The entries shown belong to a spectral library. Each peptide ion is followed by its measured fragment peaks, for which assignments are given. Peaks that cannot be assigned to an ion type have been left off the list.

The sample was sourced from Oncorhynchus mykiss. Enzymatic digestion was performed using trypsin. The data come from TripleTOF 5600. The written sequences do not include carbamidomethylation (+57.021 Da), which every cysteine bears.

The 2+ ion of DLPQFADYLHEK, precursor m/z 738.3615
(201.123, 46) [a2]
(211.146, 4) [internal-LP]
(226.118, 84) [internal-PQ]
(229.115, 9) [b2]
(258.142, 13) [y2-H2O]
(373.185, 23) [internal-PQF]
(413.214, 46) [y3]
(444.222, 9) [internal-PQFA]
(526.300, 19) [y4]
(566.779, 11) [y9-H2O++]
(615.794, 8) [y10-NH3++]
(689.365, 38) [y5]
(804.393, 33) [y6]
(858.387, 8) [y7-NH3]
(875.425, 76) [y7]
(1004.474, 11) [y8-H2O]
(1022.497, 100) [y8]
(1132.540, 13) [y9-H2O]
(1150.558, 46) [y9]
(1247.605, 48) [y10]
P(correct): 99%